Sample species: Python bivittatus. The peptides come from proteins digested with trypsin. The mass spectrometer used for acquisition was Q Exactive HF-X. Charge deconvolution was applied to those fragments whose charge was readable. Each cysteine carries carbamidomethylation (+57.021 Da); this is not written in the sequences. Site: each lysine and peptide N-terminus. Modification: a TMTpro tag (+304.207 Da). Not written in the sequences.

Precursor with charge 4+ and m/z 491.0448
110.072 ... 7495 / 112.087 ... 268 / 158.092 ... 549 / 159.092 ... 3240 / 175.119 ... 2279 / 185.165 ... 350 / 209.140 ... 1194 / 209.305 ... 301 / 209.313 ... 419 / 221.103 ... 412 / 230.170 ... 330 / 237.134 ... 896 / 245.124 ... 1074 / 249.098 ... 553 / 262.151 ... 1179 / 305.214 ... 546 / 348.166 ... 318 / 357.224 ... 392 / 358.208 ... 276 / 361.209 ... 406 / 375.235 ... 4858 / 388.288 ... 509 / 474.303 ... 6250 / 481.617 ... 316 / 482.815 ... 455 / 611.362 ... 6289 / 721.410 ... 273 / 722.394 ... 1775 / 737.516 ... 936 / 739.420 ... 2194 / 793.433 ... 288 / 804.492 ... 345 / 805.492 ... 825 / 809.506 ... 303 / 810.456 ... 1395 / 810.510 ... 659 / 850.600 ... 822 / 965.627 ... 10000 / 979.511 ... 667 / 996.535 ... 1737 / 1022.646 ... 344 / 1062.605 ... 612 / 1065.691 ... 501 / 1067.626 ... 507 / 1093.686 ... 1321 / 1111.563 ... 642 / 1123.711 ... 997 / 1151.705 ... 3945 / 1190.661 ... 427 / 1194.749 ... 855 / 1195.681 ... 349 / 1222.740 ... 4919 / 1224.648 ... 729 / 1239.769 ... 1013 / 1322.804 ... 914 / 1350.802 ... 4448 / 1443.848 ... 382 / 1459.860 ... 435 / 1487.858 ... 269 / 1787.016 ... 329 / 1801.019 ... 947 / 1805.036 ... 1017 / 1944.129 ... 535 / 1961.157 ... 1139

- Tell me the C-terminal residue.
  Residue: arginine (R).

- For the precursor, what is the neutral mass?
  The expression (m/z − 1.00728) × 4 evaluates to 1960.150 Da.

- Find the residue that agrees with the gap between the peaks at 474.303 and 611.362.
  A residue mass of 137.059, that of histidine (H), matches the observed gap of 137.059.

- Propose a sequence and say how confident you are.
  KLDWAQHVISR 99%

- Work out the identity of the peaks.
  175.12 is y1, 262.15 is y2, 375.24 is y3, 474.30 is y4, 611.36 is y5, 739.42 is y6, 810.46 is y7, 996.54 is y8, 1111.56 is y9, 1224.65 is y10, 737.52 is b1, 850.60 is b2, 965.63 is b3, 1151.71 is b4, 1222.74 is b5, 1350.80 is b6, 1487.86 is b7, 158.09 is y1-NH3, 245.12 is y2-NH3, 357.22 is y3-H2O, 358.21 is y3-NH3, 721.41 is y6-H2O, 722.39 is y6-NH3, 361.21 is y6-H2O++, 793.43 is y7-NH3, 979.51 is y8-NH3, 1123.71 is a4, 1194.75 is a5, 1322.80 is a6, 1459.86 is a7, 1961.16 is parent, 209.14 is int HV-CO, 237.13 is int HV, 110.07 is immonium H, 112.09 is immonium R-NH3, 159.09 is immonium W, 305.21 is whole tag

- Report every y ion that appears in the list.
  y1, y2, y3, y4, y5, y6, y7, y8, y9 and y10.

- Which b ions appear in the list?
  b1, b2, b3, b4, b5, b6 and b7.

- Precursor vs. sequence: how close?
  The error is -0.1 ppm relative to the theoretical m/z of 491.0449.